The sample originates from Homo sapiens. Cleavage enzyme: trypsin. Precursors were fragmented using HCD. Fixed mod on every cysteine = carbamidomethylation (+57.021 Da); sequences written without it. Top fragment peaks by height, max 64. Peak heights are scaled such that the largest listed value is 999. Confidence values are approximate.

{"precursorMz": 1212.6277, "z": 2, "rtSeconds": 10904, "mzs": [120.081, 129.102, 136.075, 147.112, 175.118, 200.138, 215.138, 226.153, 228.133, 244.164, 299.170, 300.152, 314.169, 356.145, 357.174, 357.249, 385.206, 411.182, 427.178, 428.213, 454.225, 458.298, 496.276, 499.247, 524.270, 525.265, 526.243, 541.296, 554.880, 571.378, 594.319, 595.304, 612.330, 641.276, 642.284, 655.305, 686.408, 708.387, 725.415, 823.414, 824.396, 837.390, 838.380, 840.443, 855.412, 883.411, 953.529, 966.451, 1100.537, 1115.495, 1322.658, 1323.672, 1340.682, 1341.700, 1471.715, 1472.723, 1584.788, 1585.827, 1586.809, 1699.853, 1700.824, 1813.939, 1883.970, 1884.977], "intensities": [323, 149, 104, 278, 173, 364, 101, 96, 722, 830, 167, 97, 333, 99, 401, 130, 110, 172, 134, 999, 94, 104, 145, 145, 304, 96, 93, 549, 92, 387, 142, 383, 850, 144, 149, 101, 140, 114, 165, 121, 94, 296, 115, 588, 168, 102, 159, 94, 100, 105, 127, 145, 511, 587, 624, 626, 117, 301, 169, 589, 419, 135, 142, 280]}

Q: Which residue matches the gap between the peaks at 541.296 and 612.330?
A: The match is alanine (A): gap 71.034, residue mass 71.037.

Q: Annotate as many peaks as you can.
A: 147.11 -> y(1) | 244.16 -> y(2) | 357.25 -> y(3) | 458.30 -> y(4) | 571.38 -> y(5) | 686.41 -> y(6) | 1340.68 -> y(12) | 1471.72 -> y(13) | 1584.79 -> y(14) | 1699.85 -> y(15) | 1883.97 -> y(17) | 228.13 -> b(2) | 357.17 -> b(3) | 428.21 -> b(4) | 541.30 -> b(5) | 612.33 -> b(6) | 725.42 -> b(7) | 840.44 -> b(8) | 953.53 -> b(9) | 129.10 -> y(1)-H2O | 226.15 -> y(2)-H2O | 1322.66 -> y(12)-H2O | 1323.67 -> y(12)-NH3 | 411.18 -> b(4)-NH3 | 524.27 -> b(5)-NH3 | 594.32 -> b(6)-H2O | 595.30 -> b(6)-NH3 | 708.39 -> b(7)-NH3 | 823.41 -> b(8)-NH3 | 200.14 -> a(2) | 215.14 -> internal LT | 300.15 -> internal ALD | 314.17 -> internal LEA | 356.15 -> internal EPE | 385.21 -> internal EALA | 427.18 -> internal PEQ(deam)A | 641.28 -> internal PEQ(deam)AVD | 1472.72 -> y(13) isotope | 1884.98 -> y(17) isotope

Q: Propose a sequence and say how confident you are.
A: NLEALALDLMEPEQ(deam)AVDLTLPK [99%]

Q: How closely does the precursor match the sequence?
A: Theory gives m/z 1212.6325; the error is then -4.0 ppm.

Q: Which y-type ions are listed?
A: y1, y2, y3, y4, y5, y6, y12, y13, y14, y15 and y17.

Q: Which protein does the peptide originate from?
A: X-ray repair cross-complementing protein 6 (XRCC6, P12956), residues 489 to 510.

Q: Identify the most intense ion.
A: The annotation at m/z 428.213 is b(4), which stands for the first 4 residues (NLEA), charge 1+.